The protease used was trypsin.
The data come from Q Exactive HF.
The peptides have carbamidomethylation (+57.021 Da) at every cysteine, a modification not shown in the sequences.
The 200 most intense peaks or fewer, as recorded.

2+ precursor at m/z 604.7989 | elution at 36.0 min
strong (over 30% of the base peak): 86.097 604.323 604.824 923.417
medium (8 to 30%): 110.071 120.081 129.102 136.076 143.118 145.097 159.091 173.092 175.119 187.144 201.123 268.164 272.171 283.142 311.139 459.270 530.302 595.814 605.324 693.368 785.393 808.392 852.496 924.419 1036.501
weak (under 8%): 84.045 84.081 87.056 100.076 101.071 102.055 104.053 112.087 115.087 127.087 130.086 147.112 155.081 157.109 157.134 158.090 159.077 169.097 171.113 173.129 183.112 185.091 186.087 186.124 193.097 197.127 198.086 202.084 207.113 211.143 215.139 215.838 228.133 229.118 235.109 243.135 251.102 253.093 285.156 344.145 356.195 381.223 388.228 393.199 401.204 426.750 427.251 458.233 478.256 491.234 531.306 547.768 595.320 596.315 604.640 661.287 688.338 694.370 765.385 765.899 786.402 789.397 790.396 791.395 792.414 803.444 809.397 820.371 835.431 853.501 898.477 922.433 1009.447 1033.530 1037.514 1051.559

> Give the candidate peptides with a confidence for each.
  ATLDDYAANVR (99%)

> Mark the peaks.
86.097 imm. L/I, 923.417 y8+, 693.368 y6+, 175.119 y1+, 808.392 y7+, 530.302 y5+, 136.076 imm. Y, 173.092 b2+, 1036.501 y9+, 145.097 a2+, 924.419 y8+ isotope, 201.123 int. LD-CO, 459.270 y4+, 268.164 b3-H2O+, 187.144 int. TL-CO, 344.145 int. LDD, 809.397 y7+ isotope, 229.118 int. LD, 215.139 int. TL, 155.081 b2-H2O+, 207.113 int. YA-CO, 285.156 int. ANV, 235.109 int. YA, 388.228 y3+, 694.370 y6+ isotope, 197.127 int. TL-H2O, 87.056 imm. N, 112.087 imm. R-NH3, 531.306 y5+ isotope, 158.090 y1-NH3+, 186.087 int. AN, 661.287 b6-H2O+, 401.204 b4+, 356.195 int. AANV, 157.109 y1-H2O+

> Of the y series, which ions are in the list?
y1, y3, y4, y5, y6, y7, y8 and y9.

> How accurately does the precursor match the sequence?
Error in ppm: -0.1 (calculated m/z 604.7989).

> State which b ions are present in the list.
b2 and b4.

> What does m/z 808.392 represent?
At m/z 808.392: y7+, corresponding to the last 7 residues (DYAANVR), charge 1+.